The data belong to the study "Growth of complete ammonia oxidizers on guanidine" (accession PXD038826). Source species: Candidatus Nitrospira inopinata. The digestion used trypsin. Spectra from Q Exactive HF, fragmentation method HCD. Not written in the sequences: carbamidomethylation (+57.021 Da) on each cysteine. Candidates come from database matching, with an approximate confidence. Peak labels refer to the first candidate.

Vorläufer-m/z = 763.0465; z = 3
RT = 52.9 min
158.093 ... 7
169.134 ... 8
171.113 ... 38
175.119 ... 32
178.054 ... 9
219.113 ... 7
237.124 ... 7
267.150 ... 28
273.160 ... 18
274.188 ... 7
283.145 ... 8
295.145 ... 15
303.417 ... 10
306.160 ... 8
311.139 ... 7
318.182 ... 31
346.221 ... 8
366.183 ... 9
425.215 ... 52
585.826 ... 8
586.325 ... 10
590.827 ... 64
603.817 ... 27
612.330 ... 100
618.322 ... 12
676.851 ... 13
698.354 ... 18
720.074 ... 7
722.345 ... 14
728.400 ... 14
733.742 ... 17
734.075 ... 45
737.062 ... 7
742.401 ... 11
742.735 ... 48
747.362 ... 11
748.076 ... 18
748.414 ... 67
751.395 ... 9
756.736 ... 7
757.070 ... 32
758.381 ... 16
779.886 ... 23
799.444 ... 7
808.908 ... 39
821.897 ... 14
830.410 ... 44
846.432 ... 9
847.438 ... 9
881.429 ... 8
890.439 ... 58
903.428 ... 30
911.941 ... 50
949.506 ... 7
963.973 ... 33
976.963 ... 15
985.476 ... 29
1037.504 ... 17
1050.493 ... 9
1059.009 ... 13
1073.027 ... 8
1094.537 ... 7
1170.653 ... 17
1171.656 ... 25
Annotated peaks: 158.093 (y1-NH3); 171.113 (b2); 175.119 (y1); 318.182 (b3); 366.183 (internal-AFF); 425.215 (y3); 603.817 (y10-NH3 2+); 612.330 (y10 2+); 698.354 (y12 2+); 779.886 (y13 2+); 821.897 (y14-NH3 2+); 830.410 (y14 2+); 903.428 (y15-NH3 2+); 911.941 (y15 2+); 976.963 (y16-NH3 2+); 985.476 (y16 2+); 1050.493 (y17-NH3 2+); 1059.009 (y17 2+); 1094.537 (y18 2+)
Best candidate: VAFFYTYGDLRTK(+43.01)AADYSR, 0.60
Neutral mass: 2286.118 Da